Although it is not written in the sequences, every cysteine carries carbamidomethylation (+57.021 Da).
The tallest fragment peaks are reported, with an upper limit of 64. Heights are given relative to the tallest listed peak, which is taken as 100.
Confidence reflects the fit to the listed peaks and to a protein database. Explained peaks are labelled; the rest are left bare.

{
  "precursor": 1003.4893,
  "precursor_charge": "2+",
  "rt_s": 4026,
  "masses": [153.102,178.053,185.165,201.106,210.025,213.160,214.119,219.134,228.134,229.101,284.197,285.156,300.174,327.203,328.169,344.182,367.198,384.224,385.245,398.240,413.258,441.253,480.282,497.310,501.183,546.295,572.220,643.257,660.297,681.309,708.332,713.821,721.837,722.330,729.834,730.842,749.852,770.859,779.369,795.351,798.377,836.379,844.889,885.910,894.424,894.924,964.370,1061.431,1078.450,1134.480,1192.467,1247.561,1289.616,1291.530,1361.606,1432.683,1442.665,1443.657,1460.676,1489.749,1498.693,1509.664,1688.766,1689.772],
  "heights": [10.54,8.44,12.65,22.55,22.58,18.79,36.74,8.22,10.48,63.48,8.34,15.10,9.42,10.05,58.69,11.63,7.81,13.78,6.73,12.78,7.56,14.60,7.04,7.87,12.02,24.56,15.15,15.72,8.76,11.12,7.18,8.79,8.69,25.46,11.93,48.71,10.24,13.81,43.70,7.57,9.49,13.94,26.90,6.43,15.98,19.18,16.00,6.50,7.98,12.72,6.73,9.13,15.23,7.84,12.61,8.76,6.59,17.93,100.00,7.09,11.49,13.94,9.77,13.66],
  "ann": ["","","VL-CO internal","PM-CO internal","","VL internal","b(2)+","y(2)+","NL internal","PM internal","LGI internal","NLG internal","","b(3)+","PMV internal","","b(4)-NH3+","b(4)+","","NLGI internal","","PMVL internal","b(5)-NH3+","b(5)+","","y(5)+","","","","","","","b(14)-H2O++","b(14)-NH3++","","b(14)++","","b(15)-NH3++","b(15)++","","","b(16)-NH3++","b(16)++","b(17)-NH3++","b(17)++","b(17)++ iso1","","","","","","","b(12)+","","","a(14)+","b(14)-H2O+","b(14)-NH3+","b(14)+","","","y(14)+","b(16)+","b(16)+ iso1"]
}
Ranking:
#1 VNLGIGAYRDDDGNPMVLS (99%)
Molecular formula: C85H136N24O30S | Calculated mass: 2004.9575 Da | Mass error: +3.3 ppm | Share of listed intensity explained: 72% | Bonds covered: 9 of 18 | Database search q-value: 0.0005 | From protein: aspartate transaminase (PLOB_00016960, A0ABN8R983) | Specificity: one end was not made by the enzyme | Order taken from the database: V1-N2, G6-D12, G13-N14, L18-S19

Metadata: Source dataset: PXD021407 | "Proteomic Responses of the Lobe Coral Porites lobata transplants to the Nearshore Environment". The origin of the sample is Porites lobata. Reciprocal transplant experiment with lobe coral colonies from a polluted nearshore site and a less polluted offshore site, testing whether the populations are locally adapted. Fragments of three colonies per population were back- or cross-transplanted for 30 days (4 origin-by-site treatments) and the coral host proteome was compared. Coral host S9 fraction in 6 M urea, centrifuged to remove zooxanthellae; reduced, alkylated, trypsin-digested; nanoLC C18 (5-35% acetonitrile, 90 min) on Q Exactive, top-20 DDA, triplicate injections, QC every 5th injection. Protein digestion was performed with trypsin. Instrument and fragmentation method: Q Exactive, HCD.